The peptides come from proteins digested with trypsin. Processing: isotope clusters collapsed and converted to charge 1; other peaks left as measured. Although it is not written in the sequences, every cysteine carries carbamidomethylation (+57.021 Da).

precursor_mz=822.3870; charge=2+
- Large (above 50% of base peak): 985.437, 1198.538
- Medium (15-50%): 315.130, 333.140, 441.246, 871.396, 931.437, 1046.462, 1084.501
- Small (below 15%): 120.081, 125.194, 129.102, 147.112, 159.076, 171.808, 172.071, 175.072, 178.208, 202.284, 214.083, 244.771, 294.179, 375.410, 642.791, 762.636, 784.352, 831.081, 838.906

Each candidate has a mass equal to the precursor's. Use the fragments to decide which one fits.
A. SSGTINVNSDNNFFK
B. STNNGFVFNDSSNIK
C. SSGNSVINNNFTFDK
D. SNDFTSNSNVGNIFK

A = SSGTINVNSDNNFFK. Counting the matched b and y ions gives 10 for A, 1 for B, 2 for C and 2 for D.

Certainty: almost certain
Identified fragments: 120.081 -> imm(F) | 129.102 -> y1-H2O | 147.112 -> y1 | 159.076 -> internal GT | 175.072 -> b2 | 214.083 -> b3-H2O | 294.179 -> y2 | 315.130 -> b4-H2O | 333.140 -> b4 | 441.246 -> y3 | 784.352 -> y6 | 871.396 -> y7 | 985.437 -> y8 | 1084.501 -> y9 | 1198.538 -> y10